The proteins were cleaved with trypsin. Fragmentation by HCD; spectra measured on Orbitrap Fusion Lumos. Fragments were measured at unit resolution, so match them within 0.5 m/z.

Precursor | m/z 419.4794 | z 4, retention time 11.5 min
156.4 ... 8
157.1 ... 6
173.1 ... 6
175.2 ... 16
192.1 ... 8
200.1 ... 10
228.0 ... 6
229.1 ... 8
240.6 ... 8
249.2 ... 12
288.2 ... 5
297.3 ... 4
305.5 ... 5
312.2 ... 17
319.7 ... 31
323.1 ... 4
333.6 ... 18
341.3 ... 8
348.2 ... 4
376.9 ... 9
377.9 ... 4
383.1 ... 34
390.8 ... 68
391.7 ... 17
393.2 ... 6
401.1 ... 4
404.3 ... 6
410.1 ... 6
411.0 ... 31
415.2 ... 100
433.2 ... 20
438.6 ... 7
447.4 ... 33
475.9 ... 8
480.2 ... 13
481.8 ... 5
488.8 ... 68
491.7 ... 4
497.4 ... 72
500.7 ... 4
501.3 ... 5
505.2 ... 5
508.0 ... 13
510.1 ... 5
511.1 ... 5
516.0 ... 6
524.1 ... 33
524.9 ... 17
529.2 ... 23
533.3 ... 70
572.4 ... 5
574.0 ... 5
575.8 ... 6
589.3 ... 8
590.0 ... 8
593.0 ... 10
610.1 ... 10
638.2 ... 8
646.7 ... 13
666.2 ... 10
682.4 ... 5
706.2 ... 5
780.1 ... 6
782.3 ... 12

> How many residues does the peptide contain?
14 residues in total.

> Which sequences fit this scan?
MRIQHNITALNAHR
Chance of being right: 99%

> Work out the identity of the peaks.
415.2 parent-18^4
497.4 y4 or b8^2
533.3 b9^2
390.8 b6^2
488.8 b8-18^2
383.1 y3
447.4 b7^2
529.2 b4
333.6 b5^2
312.2 y2
175.2 y1
480.2 y4-17
646.7 b11^2
782.3 y7
249.2 y4^2
610.1 y5
666.2 b5
192.1 y3^2 or b3-18^2
341.3 y6^2
590.0 b10^2
505.2 y9^2
574.0 y10^2
288.2 b2
682.4 b12^2
401.1 b3

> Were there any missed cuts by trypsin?
Yes: after R2 (1 in all).